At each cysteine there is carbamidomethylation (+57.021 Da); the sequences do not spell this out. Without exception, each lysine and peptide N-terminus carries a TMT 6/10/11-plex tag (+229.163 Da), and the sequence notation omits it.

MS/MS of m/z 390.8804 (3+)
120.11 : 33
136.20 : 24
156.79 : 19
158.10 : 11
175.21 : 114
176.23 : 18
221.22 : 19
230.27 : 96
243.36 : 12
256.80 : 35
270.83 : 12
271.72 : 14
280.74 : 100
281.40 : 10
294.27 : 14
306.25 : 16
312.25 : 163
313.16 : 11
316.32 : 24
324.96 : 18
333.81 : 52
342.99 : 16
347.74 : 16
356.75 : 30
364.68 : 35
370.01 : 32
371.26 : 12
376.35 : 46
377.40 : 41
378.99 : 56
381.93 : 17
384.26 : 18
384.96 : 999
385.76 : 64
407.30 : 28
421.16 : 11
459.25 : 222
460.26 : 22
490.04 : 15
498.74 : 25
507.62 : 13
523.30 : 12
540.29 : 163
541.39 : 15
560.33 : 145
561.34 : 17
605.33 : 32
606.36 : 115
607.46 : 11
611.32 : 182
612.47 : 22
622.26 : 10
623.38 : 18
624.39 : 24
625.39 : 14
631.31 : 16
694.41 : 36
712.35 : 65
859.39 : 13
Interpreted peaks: 120.11 [imm F] | 136.20 [imm Y] | 175.21 [y1] | 230.27 [y3++] | 280.74 [y4++] | 312.25 [y2] | 316.32 [y5++] | 356.75 [b4++] | 384.96 [precursor-H2O+++] | 459.25 [y3] | 460.26 [y3 iso1] | 498.74 [b6++] | 540.29 [b2] | 541.39 [b2 iso1] | 560.33 [y4] | 561.34 [y4 iso1] | 611.32 [b3] | 612.47 [b3 iso1] | 694.41 [b4-H2O] | 712.35 [b4]
Leading candidate: FYATFHR (very high)
Modifications: only the fixed ones
Monoisotopic mass: 1169.6185 Da
Precursor mass error: +0.8 ppm
Share of listed intensity explained: 73%
Taxon: Paratrimastix pyriformis
Observed mass: 1169.619 Da

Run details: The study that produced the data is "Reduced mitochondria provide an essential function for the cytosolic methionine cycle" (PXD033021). The sample analysed here came from Paratrimastix pyriformis. Digest: trypsin. The spectra come from Orbitrap Fusion, and fragmentation was by CID. Fragment m/z values are accurate only to about 0.5.